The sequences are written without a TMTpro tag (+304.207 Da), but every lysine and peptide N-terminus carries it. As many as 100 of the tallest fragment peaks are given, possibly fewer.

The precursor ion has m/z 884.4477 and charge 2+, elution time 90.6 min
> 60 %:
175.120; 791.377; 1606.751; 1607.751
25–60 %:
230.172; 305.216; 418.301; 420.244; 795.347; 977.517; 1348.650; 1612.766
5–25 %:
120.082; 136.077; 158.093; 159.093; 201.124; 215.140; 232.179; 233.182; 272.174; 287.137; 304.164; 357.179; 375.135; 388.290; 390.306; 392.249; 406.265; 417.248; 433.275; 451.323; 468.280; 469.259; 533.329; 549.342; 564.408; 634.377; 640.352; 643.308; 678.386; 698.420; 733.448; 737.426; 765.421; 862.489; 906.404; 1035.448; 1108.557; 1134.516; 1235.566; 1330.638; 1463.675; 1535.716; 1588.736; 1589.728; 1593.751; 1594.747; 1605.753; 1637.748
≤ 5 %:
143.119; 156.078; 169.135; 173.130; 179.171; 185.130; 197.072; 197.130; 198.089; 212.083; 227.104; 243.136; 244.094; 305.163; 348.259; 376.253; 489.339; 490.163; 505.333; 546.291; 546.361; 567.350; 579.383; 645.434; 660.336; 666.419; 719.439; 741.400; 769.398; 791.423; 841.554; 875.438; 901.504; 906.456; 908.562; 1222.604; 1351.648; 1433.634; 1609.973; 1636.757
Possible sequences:
1. DITVEDMNELER | 0.99
Modifications: only the fixed ones | Formula: C67[13C]7H123N17[15N]2O28S | Calculated monoisotopic mass: 1766.8681 Da | Intensity explained: 42% | Cleavages seen: 11 of 11 | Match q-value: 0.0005 | Neutral mass: 1766.881 Da | Order not fixed by the main ion series: none
Interpreted peaks: 158.093 [y1-NH3], 175.120 [y1], 287.137 [y2-NH3], 304.164 [y2], 305.216 [tag ion], 357.179 [internal NEL], 375.135 [internal MNE], 392.249 [a1], 417.248 [y3], 420.244 [b1], 490.163 [internal EDMN], 505.333 [a2], 533.329 [b2], 546.291 [y4], 634.377 [b3], 643.308 [y5-NH3], 660.336 [y5], 733.448 [b4], 791.377 [y6], 862.489 [b5], 875.438 [prec-H2O²⁺], 906.404 [y7], 977.517 [b6], 1035.448 [y8], 1108.557 [b7], 1134.516 [y9], 1222.604 [b8], 1235.566 [y10], 1330.638 [y11-H2O], 1348.650 [y11], 1351.648 [b9]

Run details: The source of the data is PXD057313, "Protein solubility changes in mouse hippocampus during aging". Species sampled: Mus musculus. The sample: run type: fraction series; material: hippocampus; fraction: 15. The protease used was trypsin. Spectra from Orbitrap Exploris 480, fragmentation method HCD.